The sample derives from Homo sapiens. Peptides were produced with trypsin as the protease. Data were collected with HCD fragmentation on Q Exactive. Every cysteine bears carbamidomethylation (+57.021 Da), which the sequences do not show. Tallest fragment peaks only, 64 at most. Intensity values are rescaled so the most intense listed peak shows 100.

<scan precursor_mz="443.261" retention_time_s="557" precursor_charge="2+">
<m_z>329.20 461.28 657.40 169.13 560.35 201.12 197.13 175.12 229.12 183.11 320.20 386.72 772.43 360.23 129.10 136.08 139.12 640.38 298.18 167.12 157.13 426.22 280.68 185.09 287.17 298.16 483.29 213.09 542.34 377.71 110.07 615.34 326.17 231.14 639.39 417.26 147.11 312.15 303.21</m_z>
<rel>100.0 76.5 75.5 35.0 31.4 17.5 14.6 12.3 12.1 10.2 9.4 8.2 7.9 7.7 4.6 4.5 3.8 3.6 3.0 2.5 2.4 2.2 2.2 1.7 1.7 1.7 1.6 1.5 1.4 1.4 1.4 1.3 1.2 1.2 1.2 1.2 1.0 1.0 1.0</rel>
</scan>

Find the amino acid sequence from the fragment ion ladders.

Taking the precursor at m/z 443.261 with its charge of 2+, we get a neutral mass of 884.507 Da.

y series | from C-terminus | start H2O + H+ (19.018):
y1 175.12: +156.10 = R
y2 303.21: +128.09 = K
y3 360.23: +57.02 = G
y4 461.28: +101.05 = T
y5 560.35: +99.07 = V
y6 657.40: +97.05 = P
y7 772.43: +115.03 = D
The last y ion falls 113.08 short of MH+, which corresponds to L/I

b series | from N-terminus | start H+ (1.007):
b2 229.12: +228.11 = possibly D + L/I, or E + V, or M + P
b3 326.17: +97.05 = P

The spectrum is assigned to LDPVTGKR, calculated mass 884.508 Da. The masses do not tell L from I, so that choice is not read from the ladders.

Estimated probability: 99%
Fragment assignments: 169.13 int(PV-CO) | 175.12 y1 | 185.09 int(DP-CO) | 197.13 int(PV) | 201.12 a2 | 213.09 int(DP) | 229.12 b2 | 231.14 y4++ | 280.68 y5++ | 287.17 int(TGK) | 298.18 a3 | 303.21 y2 | 312.15 int(DPV) | 320.20 y6-H2O++ | 326.17 b3 | 329.20 y6++ | 360.23 y3 | 377.71 y7-H2O++ | 386.72 y7++ | 461.28 y4 | 483.29 int(PVTGK) | 542.34 y5-H2O | 560.35 y5 | 639.39 y6-H2O | 640.38 y6-NH3 | 657.40 y6 | 772.43 y7